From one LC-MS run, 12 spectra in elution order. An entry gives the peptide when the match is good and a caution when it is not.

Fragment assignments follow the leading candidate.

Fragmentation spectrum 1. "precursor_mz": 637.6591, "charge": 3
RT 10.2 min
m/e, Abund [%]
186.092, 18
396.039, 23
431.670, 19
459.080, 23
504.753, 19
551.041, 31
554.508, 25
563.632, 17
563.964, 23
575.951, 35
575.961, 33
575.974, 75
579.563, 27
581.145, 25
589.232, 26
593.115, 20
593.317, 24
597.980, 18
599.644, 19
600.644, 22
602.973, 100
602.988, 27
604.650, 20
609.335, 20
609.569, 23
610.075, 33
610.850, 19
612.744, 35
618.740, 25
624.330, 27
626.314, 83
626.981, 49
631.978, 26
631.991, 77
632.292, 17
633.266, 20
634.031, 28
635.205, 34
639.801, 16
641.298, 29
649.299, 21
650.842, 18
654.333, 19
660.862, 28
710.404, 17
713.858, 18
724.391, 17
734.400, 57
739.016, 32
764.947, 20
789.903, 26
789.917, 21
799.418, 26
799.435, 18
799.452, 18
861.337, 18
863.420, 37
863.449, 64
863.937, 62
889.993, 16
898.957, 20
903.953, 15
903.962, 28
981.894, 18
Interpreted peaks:
m/z 660.862: y11²⁺
m/z 734.400: y12²⁺ +F
m/z 863.449: y14²⁺ +EE
m/z 575.961: y14³⁺
m/z 898.957: y15²⁺ +A
m/z 599.644: y15³⁺
m/z 649.299: b11²⁺
m/z 789.917: y13-H2O²⁺
m/z 631.978: precursor-NH3³⁺
Top candidate: NAEEFTKKYGEKRPVD
Probability correct: 0.90
Elemental formula: C84H131N23O28
Share of listed intensity explained: 16%
Protein's organism: Mus musculus
Precursor neutral mass: 1909.955 Da

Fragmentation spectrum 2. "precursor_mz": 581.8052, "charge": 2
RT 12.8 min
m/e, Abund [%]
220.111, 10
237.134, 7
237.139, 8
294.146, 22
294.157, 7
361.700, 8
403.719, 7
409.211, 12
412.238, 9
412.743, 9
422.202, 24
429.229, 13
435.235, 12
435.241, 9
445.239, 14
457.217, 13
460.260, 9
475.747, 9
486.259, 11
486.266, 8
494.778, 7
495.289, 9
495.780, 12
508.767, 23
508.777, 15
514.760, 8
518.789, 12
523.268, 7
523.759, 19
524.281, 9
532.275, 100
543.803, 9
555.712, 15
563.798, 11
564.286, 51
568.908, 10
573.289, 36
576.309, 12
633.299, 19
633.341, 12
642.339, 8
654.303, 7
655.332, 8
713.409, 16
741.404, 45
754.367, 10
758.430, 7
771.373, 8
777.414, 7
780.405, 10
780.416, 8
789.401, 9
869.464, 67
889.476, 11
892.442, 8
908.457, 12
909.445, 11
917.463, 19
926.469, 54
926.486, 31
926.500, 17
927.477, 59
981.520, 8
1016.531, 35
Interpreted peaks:
m/z 294.146: y2 +FQ
m/z 422.202: y3 +Q
m/z 926.469: y8
m/z 532.275: y9²⁺ +H
m/z 237.134: b2 +VH
m/z 294.157: b3 +G
m/z 457.217: b4 +Y
m/z 642.339: b6 +KG
m/z 741.404: b7 +V
m/z 869.464: b8 +Q
m/z 435.235: b8²⁺
m/z 1016.531: b9 +F
m/z 508.767: b9²⁺
m/z 909.445: y8-NH3
m/z 523.759: y9-NH3²⁺
m/z 713.409: a7
m/z 573.289: precursor-NH3²⁺
m/z 927.477: y8 13C
Top candidate: VHGYKGVQFQ
Probability correct: 0.99
Elemental formula: C54H79N15O14
Share of listed intensity explained: 51%
Protein's organism: Mus musculus
Precursor neutral mass: 1161.596 Da

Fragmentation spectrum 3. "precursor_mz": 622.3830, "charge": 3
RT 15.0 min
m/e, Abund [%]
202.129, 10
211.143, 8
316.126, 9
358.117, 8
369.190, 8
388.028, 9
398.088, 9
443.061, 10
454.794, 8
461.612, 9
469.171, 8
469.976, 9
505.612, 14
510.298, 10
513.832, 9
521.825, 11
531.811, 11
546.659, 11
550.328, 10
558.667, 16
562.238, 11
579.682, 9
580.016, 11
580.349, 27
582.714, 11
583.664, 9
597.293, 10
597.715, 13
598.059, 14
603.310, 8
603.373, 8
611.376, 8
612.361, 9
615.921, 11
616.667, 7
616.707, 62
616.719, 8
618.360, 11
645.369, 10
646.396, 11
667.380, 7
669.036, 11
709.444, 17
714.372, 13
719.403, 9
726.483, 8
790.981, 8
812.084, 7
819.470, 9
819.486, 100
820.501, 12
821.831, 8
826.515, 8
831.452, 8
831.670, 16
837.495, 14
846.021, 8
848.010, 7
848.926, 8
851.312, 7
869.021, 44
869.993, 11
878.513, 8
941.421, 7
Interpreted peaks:
m/z 826.515: y8
m/z 709.444: y13²⁺
m/z 790.981: y14²⁺ +Y
m/z 819.486: y15²⁺ +G
m/z 546.659: y15³⁺
m/z 869.021: y16²⁺ +V
m/z 579.682: y16³⁺
m/z 846.021: b15²⁺
m/z 211.143: b2-NH3
m/z 616.707: precursor-NH3³⁺
m/z 580.016: y16³⁺ 13C
Top candidate: KVGYKLHGRTLRPALVG
Probability correct: 0.90
Elemental formula: C85H145N27O20
Share of listed intensity explained: 35%
Protein's organism: Mus musculus
Precursor neutral mass: 1864.127 Da

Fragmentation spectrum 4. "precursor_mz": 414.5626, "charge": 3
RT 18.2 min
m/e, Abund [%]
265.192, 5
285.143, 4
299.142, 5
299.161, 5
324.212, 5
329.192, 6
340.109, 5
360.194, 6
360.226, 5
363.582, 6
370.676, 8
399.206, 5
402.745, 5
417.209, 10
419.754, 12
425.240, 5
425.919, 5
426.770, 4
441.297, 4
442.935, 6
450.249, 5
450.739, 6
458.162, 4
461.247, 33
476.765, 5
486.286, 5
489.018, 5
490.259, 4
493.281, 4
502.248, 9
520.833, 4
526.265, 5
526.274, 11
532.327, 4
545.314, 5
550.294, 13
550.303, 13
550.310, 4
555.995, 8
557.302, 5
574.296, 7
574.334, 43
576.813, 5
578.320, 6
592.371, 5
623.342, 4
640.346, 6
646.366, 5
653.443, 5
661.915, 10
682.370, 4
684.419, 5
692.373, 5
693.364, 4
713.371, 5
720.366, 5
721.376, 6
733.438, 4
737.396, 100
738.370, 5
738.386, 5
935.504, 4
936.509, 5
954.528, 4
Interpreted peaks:
m/z 360.194: y3 +ARN
m/z 461.247: y4 +T
m/z 574.334: y5 +L
m/z 737.396: y6 +Y
m/z 476.765: y8²⁺ +SK
m/z 550.294: y9²⁺ +F
m/z 557.302: y5-NH3
m/z 720.366: y6-NH3
m/z 576.813: y10-H2O²⁺
m/z 935.504: b9-H2O
m/z 329.192: int. TAR
m/z 526.265: int. FSKY
Top candidate: AAFSKYLTARN
Probability correct: 0.99
Elemental formula: C56H88N16O16
Share of listed intensity explained: 44%
Precursor neutral mass: 1240.666 Da

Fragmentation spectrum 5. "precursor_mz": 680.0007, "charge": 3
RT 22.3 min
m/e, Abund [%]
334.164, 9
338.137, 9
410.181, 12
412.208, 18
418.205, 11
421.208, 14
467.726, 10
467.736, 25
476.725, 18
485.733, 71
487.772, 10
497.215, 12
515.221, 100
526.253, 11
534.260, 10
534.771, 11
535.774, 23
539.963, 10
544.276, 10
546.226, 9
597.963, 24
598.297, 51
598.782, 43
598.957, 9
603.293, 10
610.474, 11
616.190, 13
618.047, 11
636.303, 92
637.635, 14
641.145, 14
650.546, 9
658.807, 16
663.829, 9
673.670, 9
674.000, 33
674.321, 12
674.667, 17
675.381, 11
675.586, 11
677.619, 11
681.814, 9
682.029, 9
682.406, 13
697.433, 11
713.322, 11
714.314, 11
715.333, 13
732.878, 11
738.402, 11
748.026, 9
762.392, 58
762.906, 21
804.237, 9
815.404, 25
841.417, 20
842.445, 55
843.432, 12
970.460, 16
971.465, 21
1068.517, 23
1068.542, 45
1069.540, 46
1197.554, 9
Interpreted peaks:
m/z 842.445: y7
m/z 1068.542: y9 +PE
m/z 534.771: y9²⁺
m/z 762.392: y13²⁺
m/z 515.221: b5
m/z 713.322: b7 +PT
m/z 841.417: b8 +K
m/z 421.208: b8²⁺
m/z 970.460: b9 +E
m/z 485.733: b9²⁺
m/z 534.260: b10²⁺ +P
m/z 598.782: b11²⁺ +E
m/z 497.215: b5-H2O
m/z 412.208: b8-H2O²⁺
m/z 476.725: b9-H2O²⁺
m/z 674.000: precursor-H2O³⁺
m/z 674.321: precursor-NH3³⁺
m/z 1069.540: y9 13C
Top candidate: ERGGDPTKEPEPVVHYDI
Probability correct: 0.90
Elemental formula: C89H136N24O31
Share of listed intensity explained: 46%
Protein's organism: Mus musculus
Precursor neutral mass: 2036.980 Da

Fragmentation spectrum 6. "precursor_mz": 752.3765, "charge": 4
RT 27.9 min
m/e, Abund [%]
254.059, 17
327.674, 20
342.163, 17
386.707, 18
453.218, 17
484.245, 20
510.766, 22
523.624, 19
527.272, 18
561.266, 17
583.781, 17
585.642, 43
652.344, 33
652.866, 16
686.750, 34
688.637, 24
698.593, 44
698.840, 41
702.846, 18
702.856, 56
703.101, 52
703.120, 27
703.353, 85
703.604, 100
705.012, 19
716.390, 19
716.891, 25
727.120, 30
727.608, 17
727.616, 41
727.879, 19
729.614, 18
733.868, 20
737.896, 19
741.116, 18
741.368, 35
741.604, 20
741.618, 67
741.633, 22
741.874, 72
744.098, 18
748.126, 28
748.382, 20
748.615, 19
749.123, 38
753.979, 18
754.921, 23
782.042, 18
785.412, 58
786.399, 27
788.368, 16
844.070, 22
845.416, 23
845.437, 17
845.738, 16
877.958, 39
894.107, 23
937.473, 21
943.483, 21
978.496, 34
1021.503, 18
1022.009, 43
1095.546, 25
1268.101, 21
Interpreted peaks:
m/z 716.390: y11²⁺
m/z 523.624: y12³⁺ +H
m/z 877.958: y13²⁺ +W
m/z 585.642: y13³⁺
m/z 652.344: y15³⁺ +AE
m/z 1021.503: y16²⁺ +S
m/z 894.107: y21³⁺
m/z 702.856: y22⁴⁺ +K
m/z 727.120: y23⁴⁺ +P
m/z 788.368: b13²⁺
m/z 748.126: precursor-NH3⁴⁺
m/z 703.101: y22⁴⁺ 13C
m/z 703.353: y22⁴⁺ 13C2
m/z 703.604: y22⁴⁺ 13C3
m/z 716.891: y11²⁺ 13C
m/z 748.382: precursor-NH3⁴⁺ 13C
m/z 1022.009: y16²⁺ 13C
Top candidate: TPKFDQTFSAEWHQWKSTHRRLYG
Probability correct: 0.60
Precursor neutral mass: 3005.477 Da

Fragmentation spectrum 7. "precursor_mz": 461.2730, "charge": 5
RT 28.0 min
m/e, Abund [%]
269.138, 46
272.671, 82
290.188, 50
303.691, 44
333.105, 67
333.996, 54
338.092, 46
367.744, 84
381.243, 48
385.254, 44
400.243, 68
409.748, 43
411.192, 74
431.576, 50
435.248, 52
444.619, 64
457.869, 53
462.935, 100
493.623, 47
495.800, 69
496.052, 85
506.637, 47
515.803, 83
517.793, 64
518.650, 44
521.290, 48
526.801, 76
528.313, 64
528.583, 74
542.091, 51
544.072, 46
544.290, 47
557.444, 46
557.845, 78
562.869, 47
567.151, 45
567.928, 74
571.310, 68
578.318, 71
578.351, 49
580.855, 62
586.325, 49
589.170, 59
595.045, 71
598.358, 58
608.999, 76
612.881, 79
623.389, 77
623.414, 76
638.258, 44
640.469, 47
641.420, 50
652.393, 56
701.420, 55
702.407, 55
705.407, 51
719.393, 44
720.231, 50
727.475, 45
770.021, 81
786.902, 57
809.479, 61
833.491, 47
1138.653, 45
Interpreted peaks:
m/z 705.407: y6
m/z 833.491: y7 +K
m/z 580.855: y10²⁺ +LDV
m/z 702.407: y12²⁺ +DK
m/z 809.479: y14²⁺ +TL
m/z 457.869: precursor-NH3⁵⁺
Top candidate: [+42.0106]-SLSNKLTLDKLDVKGKRVVM[+15.9949]
Probability correct: 0.90
Elemental formula: C100H180N28O31S
Share of listed intensity explained: 9%
Protein's organism: Mus musculus
Precursor neutral mass: 2301.329 Da

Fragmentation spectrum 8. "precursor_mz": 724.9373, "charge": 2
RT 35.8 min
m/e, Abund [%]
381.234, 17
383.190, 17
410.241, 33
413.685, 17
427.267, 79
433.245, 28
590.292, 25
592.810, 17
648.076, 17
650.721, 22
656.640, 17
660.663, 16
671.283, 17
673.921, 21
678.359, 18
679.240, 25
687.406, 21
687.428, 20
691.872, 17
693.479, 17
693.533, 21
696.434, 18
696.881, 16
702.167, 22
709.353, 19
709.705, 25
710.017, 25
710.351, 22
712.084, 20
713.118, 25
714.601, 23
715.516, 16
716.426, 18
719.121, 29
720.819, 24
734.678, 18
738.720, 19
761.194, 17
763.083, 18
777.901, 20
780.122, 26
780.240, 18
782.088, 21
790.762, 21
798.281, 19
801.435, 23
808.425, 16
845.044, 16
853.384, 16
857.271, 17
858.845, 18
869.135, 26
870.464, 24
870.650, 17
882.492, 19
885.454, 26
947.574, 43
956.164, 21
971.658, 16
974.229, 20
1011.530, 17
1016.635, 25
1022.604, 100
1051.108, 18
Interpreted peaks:
m/z 433.245: y4
m/z 1022.604: y10
m/z 427.267: b4
m/z 1016.635: b10
m/z 410.241: b4-NH3
m/z 716.426: precursor-NH3²⁺
Top candidate: KQGIPGPKPLPFLG
Probability correct: 0.60
Precursor neutral mass: 1447.860 Da

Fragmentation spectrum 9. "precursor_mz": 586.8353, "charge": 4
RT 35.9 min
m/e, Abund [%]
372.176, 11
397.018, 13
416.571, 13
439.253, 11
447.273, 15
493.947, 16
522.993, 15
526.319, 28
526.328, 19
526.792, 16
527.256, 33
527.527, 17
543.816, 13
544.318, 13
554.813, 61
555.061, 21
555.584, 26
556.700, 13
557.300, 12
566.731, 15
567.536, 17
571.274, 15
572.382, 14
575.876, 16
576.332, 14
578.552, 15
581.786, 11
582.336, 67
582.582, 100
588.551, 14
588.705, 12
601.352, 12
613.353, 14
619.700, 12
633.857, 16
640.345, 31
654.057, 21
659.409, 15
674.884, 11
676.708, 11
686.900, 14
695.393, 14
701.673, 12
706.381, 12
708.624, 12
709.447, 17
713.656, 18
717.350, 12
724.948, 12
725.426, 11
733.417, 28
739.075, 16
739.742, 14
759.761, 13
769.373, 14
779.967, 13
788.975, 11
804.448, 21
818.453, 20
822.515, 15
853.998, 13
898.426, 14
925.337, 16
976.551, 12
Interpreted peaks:
m/z 572.382: y5
m/z 709.447: y6 +H
m/z 654.057: y18³⁺
m/z 527.256: b5
m/z 640.345: b6 +L
m/z 769.373: b7 +E
m/z 898.426: b8 +E
m/z 818.453: b15²⁺
m/z 676.708: b18³⁺ +HVR
m/z 733.417: b20³⁺ +GL
m/z 779.967: y14-NH3²⁺
m/z 582.336: precursor-H2O⁴⁺
m/z 582.582: precursor-NH3⁴⁺
m/z 372.176: int. LEE
Top candidate: [+42.0106]-ADRAALEELVRLQGAHVRGLK
Probability correct: 0.90
Elemental formula: C101H174N34O30
Share of listed intensity explained: 34%
Protein's organism: Mus musculus
Precursor neutral mass: 2343.312 Da

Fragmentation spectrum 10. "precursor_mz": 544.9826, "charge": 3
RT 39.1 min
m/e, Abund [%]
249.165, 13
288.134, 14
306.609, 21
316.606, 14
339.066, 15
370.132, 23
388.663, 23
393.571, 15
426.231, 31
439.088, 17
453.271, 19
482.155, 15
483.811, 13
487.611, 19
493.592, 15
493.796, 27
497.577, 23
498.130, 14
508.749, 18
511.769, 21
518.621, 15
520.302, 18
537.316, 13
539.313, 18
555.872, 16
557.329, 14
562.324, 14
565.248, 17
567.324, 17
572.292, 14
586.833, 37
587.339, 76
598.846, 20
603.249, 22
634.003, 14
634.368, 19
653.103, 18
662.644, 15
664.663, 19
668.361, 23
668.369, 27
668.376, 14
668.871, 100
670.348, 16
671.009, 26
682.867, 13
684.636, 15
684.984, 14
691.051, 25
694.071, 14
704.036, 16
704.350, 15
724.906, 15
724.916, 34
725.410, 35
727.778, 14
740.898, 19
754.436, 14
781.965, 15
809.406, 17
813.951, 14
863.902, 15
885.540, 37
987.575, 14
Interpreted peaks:
m/z 557.329: y5
m/z 885.540: y8 +SLK
m/z 493.796: y9²⁺ +T
m/z 586.833: y10²⁺ +W
m/z 668.369: y11²⁺ +Y
m/z 724.916: y12²⁺ +L
m/z 587.339: b10²⁺
m/z 539.313: precursor-NH3³⁺
Top candidate: ALLYWTSLKPEKAL
Probability correct: 0.99
Elemental formula: C79H125N17O20
Share of listed intensity explained: 20%
Precursor neutral mass: 1631.926 Da

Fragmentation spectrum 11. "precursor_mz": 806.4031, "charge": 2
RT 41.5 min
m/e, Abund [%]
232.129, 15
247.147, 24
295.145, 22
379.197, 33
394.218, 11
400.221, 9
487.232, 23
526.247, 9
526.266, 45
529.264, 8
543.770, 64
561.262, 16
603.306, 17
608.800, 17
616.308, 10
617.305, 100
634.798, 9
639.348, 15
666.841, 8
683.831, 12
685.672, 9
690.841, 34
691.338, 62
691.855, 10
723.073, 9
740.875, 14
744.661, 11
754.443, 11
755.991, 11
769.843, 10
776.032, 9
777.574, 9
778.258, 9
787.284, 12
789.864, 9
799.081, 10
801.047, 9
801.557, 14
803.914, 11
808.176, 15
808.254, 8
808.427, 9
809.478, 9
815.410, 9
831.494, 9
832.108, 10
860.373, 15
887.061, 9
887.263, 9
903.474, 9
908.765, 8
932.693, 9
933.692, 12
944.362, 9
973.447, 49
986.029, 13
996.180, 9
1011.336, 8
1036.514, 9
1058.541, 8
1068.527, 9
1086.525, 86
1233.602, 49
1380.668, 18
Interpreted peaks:
m/z 232.129: y2 +VN
m/z 379.197: y3 +F
m/z 526.266: y4 +F
m/z 639.348: y5 +I
m/z 400.221: b4
m/z 529.264: b5 +E
m/z 860.373: b8 +SDE
m/z 973.447: b9 +L
m/z 487.232: b9²⁺
m/z 1086.525: b10 +I
m/z 543.770: b10²⁺
m/z 1233.602: b11 +F
m/z 617.305: b11²⁺
m/z 1380.668: b12 +F
m/z 690.841: b12²⁺
m/z 1068.527: b10-H2O
m/z 608.800: b11-NH3²⁺
m/z 1058.541: a10
m/z 247.147: int. FV
m/z 295.145: int. FF
Top candidate: SPSKESDELIFFVN
Probability correct: 0.99
Elemental formula: C73H110N16O25
Share of listed intensity explained: 56%
Precursor neutral mass: 1610.792 Da

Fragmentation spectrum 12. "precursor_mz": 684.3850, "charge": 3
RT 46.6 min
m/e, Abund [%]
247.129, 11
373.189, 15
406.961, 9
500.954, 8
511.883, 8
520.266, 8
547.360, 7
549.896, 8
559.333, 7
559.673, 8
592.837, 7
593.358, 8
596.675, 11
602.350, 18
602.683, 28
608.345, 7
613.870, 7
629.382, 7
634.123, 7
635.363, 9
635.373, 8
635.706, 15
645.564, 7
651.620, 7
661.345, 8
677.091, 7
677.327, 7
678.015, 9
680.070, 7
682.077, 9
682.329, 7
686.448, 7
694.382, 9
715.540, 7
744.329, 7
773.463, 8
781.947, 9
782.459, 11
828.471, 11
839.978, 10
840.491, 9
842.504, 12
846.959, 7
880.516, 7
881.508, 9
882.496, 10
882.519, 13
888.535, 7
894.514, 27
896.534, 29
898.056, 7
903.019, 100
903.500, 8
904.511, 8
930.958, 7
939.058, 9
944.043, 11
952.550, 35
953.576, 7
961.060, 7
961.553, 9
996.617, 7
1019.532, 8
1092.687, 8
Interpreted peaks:
m/z 247.129: y2 +VE
m/z 602.350: y11²⁺
m/z 839.978: y15²⁺
m/z 896.534: y16²⁺ +I
m/z 373.189: b3 +MQI
m/z 520.266: b4 +F
m/z 961.553: b8
m/z 781.947: b14²⁺
m/z 903.019: b16²⁺ +LE
m/z 952.550: b17²⁺ +V
m/z 894.514: b16-NH3²⁺
m/z 944.043: b17-NH3²⁺
Top candidate: MQIFVKTLTGKTITLEVE
Probability correct: 0.90
Elemental formula: C93H159N21O28S
Share of listed intensity explained: 39%
Precursor neutral mass: 2050.133 Da

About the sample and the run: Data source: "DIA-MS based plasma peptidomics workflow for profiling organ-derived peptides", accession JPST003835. Sample origin: Mus musculus. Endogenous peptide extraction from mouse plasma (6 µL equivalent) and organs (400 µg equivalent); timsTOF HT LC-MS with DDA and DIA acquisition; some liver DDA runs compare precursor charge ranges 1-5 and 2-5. Sample details: material: liver; extract: endogenous peptide extract. The samples were not digested with a protease. Mass spectrometer: timsTOF HT.